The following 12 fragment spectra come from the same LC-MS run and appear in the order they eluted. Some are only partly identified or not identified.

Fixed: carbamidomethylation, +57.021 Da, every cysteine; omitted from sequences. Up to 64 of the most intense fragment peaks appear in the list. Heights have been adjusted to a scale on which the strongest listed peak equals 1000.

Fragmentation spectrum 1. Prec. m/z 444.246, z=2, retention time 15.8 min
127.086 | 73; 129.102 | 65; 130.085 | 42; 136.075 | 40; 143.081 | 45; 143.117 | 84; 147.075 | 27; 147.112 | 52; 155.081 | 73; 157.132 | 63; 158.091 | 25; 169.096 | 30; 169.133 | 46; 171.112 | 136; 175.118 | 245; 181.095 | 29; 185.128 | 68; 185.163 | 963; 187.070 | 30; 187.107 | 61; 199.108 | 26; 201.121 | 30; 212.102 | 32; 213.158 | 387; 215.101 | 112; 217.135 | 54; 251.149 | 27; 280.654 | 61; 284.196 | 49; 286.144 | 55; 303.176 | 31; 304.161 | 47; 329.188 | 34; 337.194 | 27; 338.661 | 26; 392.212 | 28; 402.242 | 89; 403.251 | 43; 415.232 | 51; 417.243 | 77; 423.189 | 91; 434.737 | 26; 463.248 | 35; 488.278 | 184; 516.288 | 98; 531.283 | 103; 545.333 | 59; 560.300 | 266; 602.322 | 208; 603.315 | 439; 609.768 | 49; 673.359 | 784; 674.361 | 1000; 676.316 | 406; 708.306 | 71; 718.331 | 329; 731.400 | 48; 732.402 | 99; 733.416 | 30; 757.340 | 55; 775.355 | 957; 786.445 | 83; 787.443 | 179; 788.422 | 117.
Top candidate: not identified
Precursor neutral mass: 886.477 Da

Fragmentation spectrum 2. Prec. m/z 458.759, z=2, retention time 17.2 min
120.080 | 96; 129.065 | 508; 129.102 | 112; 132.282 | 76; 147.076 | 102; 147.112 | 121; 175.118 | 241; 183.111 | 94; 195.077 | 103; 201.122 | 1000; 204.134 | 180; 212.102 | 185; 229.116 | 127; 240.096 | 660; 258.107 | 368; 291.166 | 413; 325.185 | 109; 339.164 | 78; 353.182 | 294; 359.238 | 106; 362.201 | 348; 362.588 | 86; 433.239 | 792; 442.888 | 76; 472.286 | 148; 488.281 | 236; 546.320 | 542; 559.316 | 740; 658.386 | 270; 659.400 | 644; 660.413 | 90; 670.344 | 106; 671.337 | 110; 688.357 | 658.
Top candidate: EQLLAASGK (prob. 99%)
Calculated mass: 915.5025 Da
Bond coverage: 7 of 8
Precursor neutral mass: 915.503 Da
Fragment matches:
129.102	y1-H2O
147.112	y1
204.134	y2
240.096	b2-H2O
258.107	b2
291.166	y3
353.182	b3-H2O
362.201	y4
433.239	y5
546.320	y6
659.400	y7

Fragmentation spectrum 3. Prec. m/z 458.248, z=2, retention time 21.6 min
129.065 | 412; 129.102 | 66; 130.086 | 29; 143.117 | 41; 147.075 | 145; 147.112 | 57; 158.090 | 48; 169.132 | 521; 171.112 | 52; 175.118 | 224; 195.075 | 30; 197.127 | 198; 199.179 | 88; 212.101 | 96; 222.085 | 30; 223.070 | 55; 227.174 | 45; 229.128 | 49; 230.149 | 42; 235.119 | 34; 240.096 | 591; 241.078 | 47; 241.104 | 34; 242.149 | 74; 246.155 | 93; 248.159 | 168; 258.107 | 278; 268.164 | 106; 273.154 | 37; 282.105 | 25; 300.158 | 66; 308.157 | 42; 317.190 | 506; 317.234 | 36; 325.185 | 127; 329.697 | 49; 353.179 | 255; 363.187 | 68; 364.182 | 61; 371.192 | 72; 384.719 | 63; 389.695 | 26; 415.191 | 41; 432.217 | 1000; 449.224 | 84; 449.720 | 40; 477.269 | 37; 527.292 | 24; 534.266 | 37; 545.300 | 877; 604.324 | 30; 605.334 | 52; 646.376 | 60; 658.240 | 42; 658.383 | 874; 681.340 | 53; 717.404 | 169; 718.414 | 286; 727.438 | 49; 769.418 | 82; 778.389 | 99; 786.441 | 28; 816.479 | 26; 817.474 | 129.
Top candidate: EQLLDAAR (prob. 98%)
Calculated mass: 914.4821 Da
Bond coverage: 7 of 7
Precursor neutral mass: 914.481 Da
Fragment matches:
158.090	y1-NH3
175.118	y1
199.179	internal LL-CO
227.174	internal LL
229.128	y2-NH3
240.096	b2-H2O
241.078	b2-NH3
242.149	internal QL
246.155	y2
258.107	b2
273.154	y5^2
317.190	y3
329.697	y6^2
353.179	b3-H2O
371.192	b3
384.719	y7-H2O^2
415.191	y4-NH3
432.217	y4
527.292	y5-H2O
545.300	y5
658.383	y6
769.418	y7-NH3
786.441	y7

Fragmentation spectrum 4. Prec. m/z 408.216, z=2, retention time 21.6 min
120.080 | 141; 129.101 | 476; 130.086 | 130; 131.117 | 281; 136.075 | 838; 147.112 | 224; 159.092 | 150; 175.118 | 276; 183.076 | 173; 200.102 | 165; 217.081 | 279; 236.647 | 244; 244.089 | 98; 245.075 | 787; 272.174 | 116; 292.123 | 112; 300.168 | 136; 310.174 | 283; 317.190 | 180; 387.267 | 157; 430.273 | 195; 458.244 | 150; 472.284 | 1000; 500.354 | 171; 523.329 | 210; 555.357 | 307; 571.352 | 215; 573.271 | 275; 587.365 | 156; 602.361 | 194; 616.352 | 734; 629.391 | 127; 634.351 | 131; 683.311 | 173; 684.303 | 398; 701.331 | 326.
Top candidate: EDVSIPR (prob. 40%)
Precursor neutral mass: 814.417 Da
Fragment matches:
175.118	y1
217.081	a2
236.647	y4^2
245.075	b2
272.174	y2
472.284	y4
571.352	y5

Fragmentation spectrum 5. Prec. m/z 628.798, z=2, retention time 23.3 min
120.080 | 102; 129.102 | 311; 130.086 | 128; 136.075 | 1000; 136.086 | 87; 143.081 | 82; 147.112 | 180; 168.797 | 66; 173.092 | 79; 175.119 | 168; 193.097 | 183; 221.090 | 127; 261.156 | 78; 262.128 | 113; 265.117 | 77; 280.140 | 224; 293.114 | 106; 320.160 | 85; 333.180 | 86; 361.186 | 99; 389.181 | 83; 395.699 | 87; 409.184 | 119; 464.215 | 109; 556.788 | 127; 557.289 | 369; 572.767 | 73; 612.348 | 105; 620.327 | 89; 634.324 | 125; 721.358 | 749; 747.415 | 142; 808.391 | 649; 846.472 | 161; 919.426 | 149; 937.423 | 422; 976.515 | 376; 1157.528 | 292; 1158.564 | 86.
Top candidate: VGYESPSQFSR (prob. 85%)
Calculated mass: 1255.5833 Da
Bond coverage: 5 of 10
Precursor neutral mass: 1255.581 Da
Fragment matches:
120.080	Imm-F
129.102	a2
136.075	Imm-Y
175.119	y1
193.097	internal GY-CO
221.090	internal GY
265.117	internal YE-CO
293.114	internal YE
320.160	b3
361.186	y6^2
395.699	y7-H2O^2
721.358	y6
808.391	y7
919.426	y8-H2O
937.423	y8
1157.528	y10

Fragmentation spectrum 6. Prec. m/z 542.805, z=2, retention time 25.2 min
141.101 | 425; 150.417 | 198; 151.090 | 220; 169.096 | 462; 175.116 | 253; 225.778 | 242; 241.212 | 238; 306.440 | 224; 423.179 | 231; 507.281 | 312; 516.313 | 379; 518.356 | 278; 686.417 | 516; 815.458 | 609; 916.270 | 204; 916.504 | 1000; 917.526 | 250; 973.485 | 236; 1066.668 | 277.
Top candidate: unknown
Precursor neutral mass: 1083.595 Da

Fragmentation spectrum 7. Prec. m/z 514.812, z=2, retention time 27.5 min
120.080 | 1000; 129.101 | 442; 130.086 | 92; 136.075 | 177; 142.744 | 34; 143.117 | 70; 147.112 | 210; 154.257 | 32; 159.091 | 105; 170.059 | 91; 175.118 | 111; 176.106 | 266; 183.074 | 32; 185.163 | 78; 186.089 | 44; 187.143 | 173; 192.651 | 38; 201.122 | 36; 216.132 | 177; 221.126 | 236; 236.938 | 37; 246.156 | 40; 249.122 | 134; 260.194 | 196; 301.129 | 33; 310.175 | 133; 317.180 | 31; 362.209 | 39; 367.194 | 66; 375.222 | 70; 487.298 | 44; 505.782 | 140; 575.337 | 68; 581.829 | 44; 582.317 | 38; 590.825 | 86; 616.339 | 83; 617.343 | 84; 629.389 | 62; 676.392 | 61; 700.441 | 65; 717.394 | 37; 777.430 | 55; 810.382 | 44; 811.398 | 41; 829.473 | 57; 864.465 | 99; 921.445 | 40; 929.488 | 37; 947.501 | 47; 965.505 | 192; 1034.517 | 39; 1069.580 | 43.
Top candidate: no peptide assigned
Precursor neutral mass: 1027.609 Da

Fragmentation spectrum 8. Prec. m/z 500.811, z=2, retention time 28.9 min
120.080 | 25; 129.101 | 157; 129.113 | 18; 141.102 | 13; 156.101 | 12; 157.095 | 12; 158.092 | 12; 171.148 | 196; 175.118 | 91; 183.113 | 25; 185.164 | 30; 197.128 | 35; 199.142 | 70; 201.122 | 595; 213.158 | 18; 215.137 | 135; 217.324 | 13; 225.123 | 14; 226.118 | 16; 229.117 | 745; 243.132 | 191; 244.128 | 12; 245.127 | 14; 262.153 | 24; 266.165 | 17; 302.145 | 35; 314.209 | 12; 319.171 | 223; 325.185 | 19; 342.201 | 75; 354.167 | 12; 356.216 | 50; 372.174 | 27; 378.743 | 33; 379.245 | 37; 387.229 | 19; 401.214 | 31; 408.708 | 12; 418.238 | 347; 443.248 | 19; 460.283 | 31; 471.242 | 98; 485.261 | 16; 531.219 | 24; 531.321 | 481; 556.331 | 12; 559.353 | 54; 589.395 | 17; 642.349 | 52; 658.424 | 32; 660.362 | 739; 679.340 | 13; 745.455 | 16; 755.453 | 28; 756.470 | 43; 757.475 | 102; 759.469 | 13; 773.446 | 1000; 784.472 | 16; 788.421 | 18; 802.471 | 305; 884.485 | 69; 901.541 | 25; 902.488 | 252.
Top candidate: unidentified
Precursor neutral mass: 999.607 Da

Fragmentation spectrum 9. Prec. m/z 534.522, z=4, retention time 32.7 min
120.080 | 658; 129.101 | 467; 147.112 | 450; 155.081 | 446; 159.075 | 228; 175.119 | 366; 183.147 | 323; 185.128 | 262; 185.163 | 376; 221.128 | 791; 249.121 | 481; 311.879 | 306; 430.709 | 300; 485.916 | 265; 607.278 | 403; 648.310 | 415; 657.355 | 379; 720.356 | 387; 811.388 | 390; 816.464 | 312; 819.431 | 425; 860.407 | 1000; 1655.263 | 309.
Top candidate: none found
Precursor neutral mass: 2134.059 Da

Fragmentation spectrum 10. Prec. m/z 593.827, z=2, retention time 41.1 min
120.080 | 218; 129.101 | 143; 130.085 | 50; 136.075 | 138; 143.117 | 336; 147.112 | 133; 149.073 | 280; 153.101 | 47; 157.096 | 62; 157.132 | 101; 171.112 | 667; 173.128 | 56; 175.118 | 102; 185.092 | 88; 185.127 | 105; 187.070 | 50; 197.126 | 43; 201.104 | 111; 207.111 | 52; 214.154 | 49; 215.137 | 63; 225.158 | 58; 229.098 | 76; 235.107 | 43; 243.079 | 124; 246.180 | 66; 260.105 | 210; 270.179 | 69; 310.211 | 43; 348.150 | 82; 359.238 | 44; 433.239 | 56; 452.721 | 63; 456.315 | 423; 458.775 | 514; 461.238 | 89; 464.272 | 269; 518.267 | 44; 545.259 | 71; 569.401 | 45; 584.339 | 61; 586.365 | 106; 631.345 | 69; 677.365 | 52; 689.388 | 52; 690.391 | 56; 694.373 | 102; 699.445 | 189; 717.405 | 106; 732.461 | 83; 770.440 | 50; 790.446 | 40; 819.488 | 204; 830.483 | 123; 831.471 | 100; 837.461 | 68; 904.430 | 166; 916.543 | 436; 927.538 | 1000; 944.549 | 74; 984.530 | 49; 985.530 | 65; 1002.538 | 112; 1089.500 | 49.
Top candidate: MQPMLNIALR (prob. 90%)
Calculated mass: 1185.6362 Da
Bond coverage: 6 of 9
Precursor neutral mass: 1185.639 Da
Fragment matches:
175.118	y1
243.079	b2-NH3
260.105	b2
359.238	y3
464.272	y8^2
586.365	y5
699.445	y6
830.483	y7
927.538	y8

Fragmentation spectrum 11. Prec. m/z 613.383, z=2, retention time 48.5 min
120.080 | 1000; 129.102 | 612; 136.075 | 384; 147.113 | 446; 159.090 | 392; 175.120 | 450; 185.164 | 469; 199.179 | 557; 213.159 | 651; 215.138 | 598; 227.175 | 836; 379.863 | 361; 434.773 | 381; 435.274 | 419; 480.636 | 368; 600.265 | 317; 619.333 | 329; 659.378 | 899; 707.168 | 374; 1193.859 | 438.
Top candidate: none found
Precursor neutral mass: 1224.751 Da

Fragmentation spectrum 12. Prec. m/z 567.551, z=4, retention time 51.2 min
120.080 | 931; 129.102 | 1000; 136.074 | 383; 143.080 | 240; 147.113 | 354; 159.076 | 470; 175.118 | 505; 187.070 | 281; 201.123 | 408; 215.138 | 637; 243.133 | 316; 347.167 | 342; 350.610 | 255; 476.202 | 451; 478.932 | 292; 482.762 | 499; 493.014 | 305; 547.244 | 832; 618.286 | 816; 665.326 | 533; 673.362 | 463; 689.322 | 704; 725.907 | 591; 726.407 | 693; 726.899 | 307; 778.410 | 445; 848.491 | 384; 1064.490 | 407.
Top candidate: no confident match
Precursor neutral mass: 2266.175 Da

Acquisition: Enzymatic digestion was performed using trypsin. Run on Orbitrap Exploris 480, fragmented with HCD.